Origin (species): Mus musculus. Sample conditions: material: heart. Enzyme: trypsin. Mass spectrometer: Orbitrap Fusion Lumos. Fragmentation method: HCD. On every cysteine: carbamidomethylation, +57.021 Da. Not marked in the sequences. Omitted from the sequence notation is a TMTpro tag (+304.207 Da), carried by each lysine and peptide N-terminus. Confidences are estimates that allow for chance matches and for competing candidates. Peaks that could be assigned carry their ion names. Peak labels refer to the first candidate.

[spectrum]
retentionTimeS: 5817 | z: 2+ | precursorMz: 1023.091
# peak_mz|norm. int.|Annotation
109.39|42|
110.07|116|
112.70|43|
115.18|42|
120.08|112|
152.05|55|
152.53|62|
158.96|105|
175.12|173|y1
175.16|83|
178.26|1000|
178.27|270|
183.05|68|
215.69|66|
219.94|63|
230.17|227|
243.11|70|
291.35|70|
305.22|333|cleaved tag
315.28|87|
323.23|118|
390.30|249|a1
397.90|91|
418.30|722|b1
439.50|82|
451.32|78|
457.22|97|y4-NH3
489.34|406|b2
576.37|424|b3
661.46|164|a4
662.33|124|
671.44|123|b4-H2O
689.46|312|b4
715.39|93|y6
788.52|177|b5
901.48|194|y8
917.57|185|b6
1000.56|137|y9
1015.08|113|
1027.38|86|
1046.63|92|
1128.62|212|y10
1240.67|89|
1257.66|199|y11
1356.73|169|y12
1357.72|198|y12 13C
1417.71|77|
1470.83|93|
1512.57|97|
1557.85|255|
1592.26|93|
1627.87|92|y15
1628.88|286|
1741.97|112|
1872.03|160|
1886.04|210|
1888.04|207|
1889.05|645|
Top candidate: LASIVEQVSVLQNQGR (prob. 0.99)
PTMs: only the fixed ones
Elemental formula: C82[13C]7H154N24[15N]2O28
Backbone bonds with an ion: 10 of 15
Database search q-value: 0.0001